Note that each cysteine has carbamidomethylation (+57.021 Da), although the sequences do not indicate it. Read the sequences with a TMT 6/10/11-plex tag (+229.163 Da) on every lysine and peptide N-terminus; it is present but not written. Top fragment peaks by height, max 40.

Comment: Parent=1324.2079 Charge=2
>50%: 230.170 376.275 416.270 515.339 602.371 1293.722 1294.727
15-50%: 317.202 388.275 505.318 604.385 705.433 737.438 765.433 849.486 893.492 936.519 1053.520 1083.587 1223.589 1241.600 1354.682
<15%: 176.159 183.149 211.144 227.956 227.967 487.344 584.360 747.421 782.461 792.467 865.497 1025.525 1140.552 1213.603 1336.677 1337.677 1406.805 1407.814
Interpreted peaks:
- cleaved tag, 230.170
- b3, 515.339
- y10 13C, 1294.727
- y10, 1293.722
- b2, 416.270
- b4, 602.371
- y1, 376.275
- b1, 317.202
- b6, 893.492
- y2, 505.318
- y7, 936.519
- b5, 765.433
- b9, 1241.600
- a2, 388.275
- y8, 1083.587
- y3, 604.385
- b7, 1053.520
- b10, 1354.682
- y6, 849.486
- a5, 737.438
- b9-H2O, 1223.589
- y4, 705.433
- b5-H2O, 747.421
- a3, 487.344
- b8, 1140.552
- a9, 1213.603
- b10-H2O 13C, 1337.677
- y5, 792.467
- b4-H2O, 584.360
- a7, 1025.525
- a6, 865.497
- b10-H2O, 1336.677
- int. LP, 211.144
- int. LP-CO, 183.149
- y11, 1406.805
ID: SVVSYQCSTLPIFSGSTVEK (0.99)
Chemical formula: C112[13C]8H193N25[15N]2O37S | Theoretical neutral mass: 2646.3980 Da | Precursor mass error: +1.2 ppm | Protein's organism: Drosophila melanogaster | Measured neutral mass: 2646.401 Da

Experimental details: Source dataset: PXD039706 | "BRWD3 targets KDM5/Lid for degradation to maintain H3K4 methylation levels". The sample was obtained from Drosophila melanogaster. 18-24 h embryos lysed in NP40 buffer; anti-HA magnetic bead IP; methanol/chloroform precipitation, trypsin digestion, TMT10plex labelling, pooled; MudPIT (C18/SCX) nanoLC-MS/MS with data-dependent HCD on Orbitrap. Protease used: trypsin. Instrument and fragmentation method: Orbitrap Fusion, HCD.